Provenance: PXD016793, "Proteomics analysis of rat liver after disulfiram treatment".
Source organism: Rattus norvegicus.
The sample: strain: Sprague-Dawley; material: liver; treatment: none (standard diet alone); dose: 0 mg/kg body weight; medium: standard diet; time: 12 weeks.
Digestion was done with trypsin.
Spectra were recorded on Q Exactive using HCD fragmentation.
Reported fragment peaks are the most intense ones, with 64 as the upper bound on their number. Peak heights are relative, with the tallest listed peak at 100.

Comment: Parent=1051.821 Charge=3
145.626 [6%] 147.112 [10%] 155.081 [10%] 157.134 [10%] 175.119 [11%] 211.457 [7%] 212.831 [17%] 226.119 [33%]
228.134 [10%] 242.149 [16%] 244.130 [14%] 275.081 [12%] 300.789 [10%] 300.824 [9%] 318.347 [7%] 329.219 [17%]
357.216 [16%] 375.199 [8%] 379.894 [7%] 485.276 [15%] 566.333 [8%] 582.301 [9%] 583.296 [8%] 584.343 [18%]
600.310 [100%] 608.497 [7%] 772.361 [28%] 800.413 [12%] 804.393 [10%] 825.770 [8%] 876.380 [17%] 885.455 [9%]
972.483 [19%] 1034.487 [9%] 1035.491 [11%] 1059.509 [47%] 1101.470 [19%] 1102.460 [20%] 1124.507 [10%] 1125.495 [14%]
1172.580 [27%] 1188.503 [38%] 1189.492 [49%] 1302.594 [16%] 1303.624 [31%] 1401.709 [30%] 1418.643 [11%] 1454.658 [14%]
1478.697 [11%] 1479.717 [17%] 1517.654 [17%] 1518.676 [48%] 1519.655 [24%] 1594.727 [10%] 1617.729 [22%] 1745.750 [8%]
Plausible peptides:
#1 C[+57.0215]NLGNLHTSHC[+57.0215]LASGEVMISSLGDPQGNGK	very likely
Elemental formula: C128H209N41O46S3; Explained intensity: 32%; Backbone bonds with an ion: 12 of 29; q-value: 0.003; From protein: Methanethiol oxidase (Selenbp1, Q8VIF7); Location: 131-160; Organism: Rattus norvegicus; Observed mass: 3152.441 Da; Order not fixed by the main ion series: C1-N2, L3-E16, G23-D24, P25-Q26, N28-G29
Interpreted peaks:
147.112  y1
375.199  y4
600.310  y6
772.361  y8
885.455  y9
972.483  y10
1059.509  y11
1172.580  y12
1303.624  y13
275.081  b2
876.380  b16++
1418.643  b27++